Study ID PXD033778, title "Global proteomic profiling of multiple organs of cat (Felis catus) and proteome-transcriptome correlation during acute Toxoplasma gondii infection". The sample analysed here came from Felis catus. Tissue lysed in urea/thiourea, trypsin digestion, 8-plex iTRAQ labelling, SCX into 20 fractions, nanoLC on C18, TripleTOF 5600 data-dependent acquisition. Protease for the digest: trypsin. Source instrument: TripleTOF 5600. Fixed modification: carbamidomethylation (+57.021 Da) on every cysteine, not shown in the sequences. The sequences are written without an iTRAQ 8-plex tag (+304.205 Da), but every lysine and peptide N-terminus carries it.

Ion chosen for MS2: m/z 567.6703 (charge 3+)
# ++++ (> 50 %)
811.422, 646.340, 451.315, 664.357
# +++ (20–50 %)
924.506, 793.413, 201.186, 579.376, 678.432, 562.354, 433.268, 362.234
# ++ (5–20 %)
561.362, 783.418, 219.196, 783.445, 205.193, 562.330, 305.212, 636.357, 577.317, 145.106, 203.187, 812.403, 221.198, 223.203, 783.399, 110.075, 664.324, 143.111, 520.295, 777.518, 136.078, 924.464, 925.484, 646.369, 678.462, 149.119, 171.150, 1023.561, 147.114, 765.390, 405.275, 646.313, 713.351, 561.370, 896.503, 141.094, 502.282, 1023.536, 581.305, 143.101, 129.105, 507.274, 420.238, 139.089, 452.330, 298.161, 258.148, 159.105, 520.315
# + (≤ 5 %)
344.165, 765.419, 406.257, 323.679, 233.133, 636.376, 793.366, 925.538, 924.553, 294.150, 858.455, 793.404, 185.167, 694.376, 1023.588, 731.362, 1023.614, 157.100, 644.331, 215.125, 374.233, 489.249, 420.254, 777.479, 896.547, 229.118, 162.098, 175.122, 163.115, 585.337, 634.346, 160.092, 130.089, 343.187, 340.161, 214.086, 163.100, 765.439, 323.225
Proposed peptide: GASGSFIVVQK
Probability correct: 99%
Calculated monoisotopic mass: 1700.0082 Da
Error: -11.2 ppm
Matched intensity: 51%
Source protein: Heterochromatin protein 1-binding protein 3 (HP1BP3, A0ABI8A7Z1)
Protein positions: 223-233
Neutral mass: 1699.989 Da
Order not shown by the fragments: none
Annotated peaks:
intact tag	305.212
b1	362.234
a2	405.275
b2	433.268
y1	451.315
b3	520.295
y2-H2O	561.362
y2-NH3	562.354
b4	577.317
y2	579.376
a5	636.357
b5-H2O	646.340
b5	664.357
y3	678.432
y4	777.518
b6-H2O	793.413
b6	811.422
b7	924.506
b8	1023.588